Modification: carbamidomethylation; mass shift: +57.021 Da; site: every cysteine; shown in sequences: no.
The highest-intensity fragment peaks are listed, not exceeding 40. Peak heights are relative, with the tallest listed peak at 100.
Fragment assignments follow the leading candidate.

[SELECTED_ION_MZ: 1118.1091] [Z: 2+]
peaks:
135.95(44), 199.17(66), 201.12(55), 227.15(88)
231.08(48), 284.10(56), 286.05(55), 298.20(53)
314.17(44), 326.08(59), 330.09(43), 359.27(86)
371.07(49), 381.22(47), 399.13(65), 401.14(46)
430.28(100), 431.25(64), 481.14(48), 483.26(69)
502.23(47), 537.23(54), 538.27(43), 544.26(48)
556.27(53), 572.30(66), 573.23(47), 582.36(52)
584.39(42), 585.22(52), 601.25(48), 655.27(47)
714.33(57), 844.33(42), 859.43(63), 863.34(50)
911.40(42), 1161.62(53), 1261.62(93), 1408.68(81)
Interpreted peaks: y3 +VLK (359.27) | y4 +A (430.28) | y9 (859.43) | y13 (1261.62) | y14 +F (1408.68) | b2 +LL (227.15) | b3 +A (298.20) | b7 (714.33) | a2 (199.17)
Call: LLAETEGIFTETAGGTTIAVLK, 0.90
Modifications: none
Molecular formula: C100H167N23O34
Theoretical neutral mass: 2234.2046 Da
Cleavages seen: 8 of 21
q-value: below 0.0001
Taxon: Trichodesmium erythraeum
Neutral mass: 2234.204 Da
Stretches of unproven order: E4-G7, T10-A13, G14-I18, V20-K22

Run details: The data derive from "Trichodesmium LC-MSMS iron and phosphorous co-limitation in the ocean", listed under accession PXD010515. Sample origin: Trichodesmium erythraeum IMS101. Cleavage enzyme: trypsin. Acquired on Orbitrap Fusion. Low-resolution MS/MS; allow 0.5 m/z on fragment masses.